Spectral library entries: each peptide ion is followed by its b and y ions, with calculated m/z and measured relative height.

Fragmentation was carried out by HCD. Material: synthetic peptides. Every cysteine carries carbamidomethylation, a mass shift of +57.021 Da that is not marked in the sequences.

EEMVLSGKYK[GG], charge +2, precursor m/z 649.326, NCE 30
259.092   65 b2
261.156   10 y1
390.133   47 b3
405.229   2 y6++
424.219   31 y2
489.201   12 b4
552.314   11 y3
602.285   3 b5
609.336   40 y4
689.317   1 b6
696.367   92 y5
809.452   100 y6
908.520   26 y7
1037.497   1 b9
1039.560   14 y8

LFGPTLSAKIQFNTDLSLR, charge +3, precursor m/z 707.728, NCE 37
175.119   53 y1
261.160   35 b2
288.203   7 y2
318.181   11 b3
375.235   21 y3
488.319   76 y4
603.346   31 y5
667.875   21 y11++
703.394   9 y12++
704.394   38 y6
746.910   23 y13++
803.452   20 y14++
818.437   57 y7
853.975   20 y15++
931.013   9 y17++
965.505   95 y8
1093.564   100 y9
1206.648   97 y10
1334.743   28 y11
1405.780   22 y12
1492.812   35 y13

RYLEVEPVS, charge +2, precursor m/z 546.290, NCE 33
106.050   2 y1
205.118   1 y2
302.171   12 y3
395.708   1 b6++
433.256   2 b3
562.298   17 b4
661.367   20 b5
772.409   3 y7
790.409   100 b6
986.531   3 b8

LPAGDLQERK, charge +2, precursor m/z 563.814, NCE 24
211.144   6 b2
454.230   6 b5
458.746   6 y8++
507.272   100 y9++
673.399   6 y5
845.448   12 y7
916.485   19 y8

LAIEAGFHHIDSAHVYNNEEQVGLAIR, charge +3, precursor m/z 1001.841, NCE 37
175.119   42 y1
185.128   67 b2
288.203   7 y2
298.213   16 b3
359.240   18 y3
427.255   11 b4
472.324   6 y4
529.346   33 y5
555.314   6 b6
602.809   3 b11++
628.414   19 y6
646.325   5 b12++
681.844   3 b13++
702.382   6 b7
750.373   28 b14++
756.473   34 y7
799.907   5 b15++
821.421   5 y14++
839.441   14 b8
885.515   37 y8
900.455   6 y16++
976.500   18 b9
1014.558   25 y9
1083.040   7 y19++
1089.584   10 b10
1124.525   4 b20++
1128.601   30 y10
1151.570   8 y20++
1204.611   15 b11
1242.644   44 y11
1253.615   9 y22++
1289.133   4 y23++
1291.643   6 b12
1362.680   29 b13
1405.707   100 y12
1499.739   3 b14
1504.775   33 y13
1641.834   9 y14
1799.903   4 y16
1914.930   4 y17

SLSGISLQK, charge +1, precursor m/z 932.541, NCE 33
201.123   47 b2
275.171   37 y2
288.155   11 b3
345.177   60 b4
388.255   33 y3
458.261   42 b5
475.287   100 y4
545.293   32 b6
645.393   19 y6
658.377   8 b7
732.425   39 y7

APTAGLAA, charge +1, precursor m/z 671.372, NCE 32
161.092   11 y2
169.097   25 b2
270.145   68 b3
274.176   5 y3
341.182   33 b4
398.203   62 b5
402.235   11 y5
511.287   100 b6
582.325   49 b7
600.335   22 y7

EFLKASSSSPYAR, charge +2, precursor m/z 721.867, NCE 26
175.119   6 y1
277.118   37 b2
390.202   11 b3
506.272   9 y4
527.270   49 y10++
583.812   34 y11++
589.334   20 b5
657.346   17 y12++
680.336   11 y6
767.368   26 y7
850.430   9 b8
854.400   69 y8
925.437   100 y9
1053.532   23 y10
1166.616   9 y11

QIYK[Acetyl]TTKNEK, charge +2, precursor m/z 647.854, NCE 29
147.113   18 y1
242.150   31 b2
276.155   10 y2
390.198   20 y3
405.213   12 b3
445.751   14 y7++
518.293   14 y4
527.282   49 y8++
574.801   6 b9++
575.319   8 b4
583.824   14 y9++
619.341   23 y5
676.366   1 b5
720.389   63 y6
890.494   40 y7
1019.552   2 b8
1053.557   100 y8
1148.595   7 b9
1166.642   4 y9